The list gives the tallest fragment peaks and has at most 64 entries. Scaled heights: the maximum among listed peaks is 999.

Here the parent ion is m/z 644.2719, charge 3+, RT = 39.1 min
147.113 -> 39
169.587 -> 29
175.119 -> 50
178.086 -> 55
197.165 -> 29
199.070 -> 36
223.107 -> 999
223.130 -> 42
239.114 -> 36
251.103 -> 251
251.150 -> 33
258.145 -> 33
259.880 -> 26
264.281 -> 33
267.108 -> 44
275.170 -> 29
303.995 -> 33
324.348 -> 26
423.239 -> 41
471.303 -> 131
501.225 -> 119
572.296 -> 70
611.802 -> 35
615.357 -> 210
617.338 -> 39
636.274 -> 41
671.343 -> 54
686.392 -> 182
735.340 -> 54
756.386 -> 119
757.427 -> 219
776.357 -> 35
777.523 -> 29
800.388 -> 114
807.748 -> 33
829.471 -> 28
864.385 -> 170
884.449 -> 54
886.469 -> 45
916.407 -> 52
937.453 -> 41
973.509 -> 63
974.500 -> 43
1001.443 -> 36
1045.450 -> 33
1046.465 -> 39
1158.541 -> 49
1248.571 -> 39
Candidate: SYESSEDC[+57.0215]SEAAGSPARK
How sure: high, 99%
Mods: carbamidomethylation on C8
Chemical formula: C76H119N23O34S
Calculated monoisotopic mass: 1929.8010 Da
Mass error: -3.7 ppm
Bonds covered: 9 of 17
Neutral mass: 1929.794 Da
Residues the ladder does not order: S1-Y2, E3-E6, D7-C8, G13-S14, P15-R17
Peak assignments:
147.113 y1
223.107 a2
251.103 b2
471.303 y4
615.357 y6
686.392 y7
757.427 y8
886.469 y9
973.509 y10
1248.571 y12

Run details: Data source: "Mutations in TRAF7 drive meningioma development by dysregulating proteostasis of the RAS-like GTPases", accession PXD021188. The sample analysed here came from Homo sapiens. The protease here was trypsin. Spectra from Q Exactive HF.